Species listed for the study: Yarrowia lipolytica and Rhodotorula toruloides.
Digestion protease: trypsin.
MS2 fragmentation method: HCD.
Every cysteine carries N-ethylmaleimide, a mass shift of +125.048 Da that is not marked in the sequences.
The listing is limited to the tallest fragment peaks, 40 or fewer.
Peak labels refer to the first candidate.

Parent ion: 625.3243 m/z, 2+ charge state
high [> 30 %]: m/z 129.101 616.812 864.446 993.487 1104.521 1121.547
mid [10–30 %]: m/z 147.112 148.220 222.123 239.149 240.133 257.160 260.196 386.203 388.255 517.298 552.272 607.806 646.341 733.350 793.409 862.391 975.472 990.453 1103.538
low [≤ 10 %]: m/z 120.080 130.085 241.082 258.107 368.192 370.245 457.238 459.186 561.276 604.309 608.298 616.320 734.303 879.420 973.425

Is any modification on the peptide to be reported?
Negative.

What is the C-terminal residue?
Lysine (K).

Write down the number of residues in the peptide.
It has 10 residues.

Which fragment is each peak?
147.112 y1 +K, 260.196 y2 +L, 388.255 y3 +Q, 517.298 y4 +E, 646.341 y5 +E, 793.409 y6 +F, 864.446 y7 +A, 993.487 y8 +E, 1121.547 y9 +Q, 561.276 y9++, 257.160 b2 +KQ, 386.203 b3 +E, 457.238 b4 +A, 604.309 b5 +F, 733.350 b6 +E, 862.391 b7 +E, 990.453 b8 +Q, 1103.538 b9 +L, 552.272 b9++, 129.101 y1-H2O, 130.085 y1-NH3, 370.245 y3-H2O, 975.472 y8-H2O, 1104.521 y9-NH3, 239.149 b2-H2O, 240.133 b2-NH3, 368.192 b3-H2O, 973.425 b8-NH3, 616.320 precursor-H2O++, 616.812 precursor-NH3++, 258.107 int QE, 120.080 immonium F

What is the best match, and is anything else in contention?
KQEAFEEQLK
P(correct): 99%

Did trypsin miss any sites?
Missed cleavages: 1; C-terminal to K1.

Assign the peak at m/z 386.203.
The peak at m/z 386.203 is b3: the first 3 residues (KQE), charge 1+.

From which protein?
Peptidyl-tRNA hydrolase, PTH1 family (Rt10032_c05g2210, A0A511KCU1, Rhodotorula toruloides), residues 71 to 80; it is shared, with other genes numbering 2.

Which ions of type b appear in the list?
b2, b3, b4, b5, b6, b7, b8 and b9.